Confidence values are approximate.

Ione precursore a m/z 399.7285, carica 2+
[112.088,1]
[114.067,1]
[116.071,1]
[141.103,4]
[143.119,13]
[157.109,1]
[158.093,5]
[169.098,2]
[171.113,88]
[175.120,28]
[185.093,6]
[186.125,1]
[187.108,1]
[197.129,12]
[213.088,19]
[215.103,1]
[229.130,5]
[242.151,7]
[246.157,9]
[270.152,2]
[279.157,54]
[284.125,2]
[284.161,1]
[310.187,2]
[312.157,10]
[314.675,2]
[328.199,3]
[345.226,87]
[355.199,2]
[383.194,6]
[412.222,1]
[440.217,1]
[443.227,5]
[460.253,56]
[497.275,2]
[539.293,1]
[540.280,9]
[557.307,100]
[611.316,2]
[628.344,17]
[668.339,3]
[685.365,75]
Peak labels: 112.088 -> imm R-NH3 | 141.103 -> internal-AP-CO | 143.119 -> a2 | 157.109 -> y1-H2O | 158.093 -> y1-NH3 | 169.098 -> internal-AP | 171.113 -> b2 | 175.120 -> y1 | 185.093 -> internal-PD-CO | 187.108 -> internal-DV-CO | 213.088 -> internal-PD | 215.103 -> internal-DV | 229.130 -> y2-NH3 | 242.151 -> b3 | 246.157 -> y2 | 270.152 -> y5-H2O++ | 279.157 -> y5++ | 284.125 -> internal-APD | 312.157 -> internal-PDV | 314.675 -> y6++ | 328.199 -> y3-NH3 | 345.226 -> y3 | 383.194 -> internal-APDV | 443.227 -> y4-NH3 | 460.253 -> y4 | 539.293 -> y5-H2O | 540.280 -> y5-NH3 | 557.307 -> y5 | 611.316 -> y6-NH3 | 628.344 -> y6 | 668.339 -> y7-NH3 | 685.365 -> y7
Top candidate: LGAPDVAR
ID confidence: confident, 99%
Monoisotopic mass: 797.4396 Da
Explained intensity: 96%
Cleavages seen: 7 of 7
From protein: Kelch-like protein 34 (KLHL34, Q8N239)
Protein positions: 183-190
Taxon: Homo sapiens

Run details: Species: Homo sapiens. Fragmentation: HCD.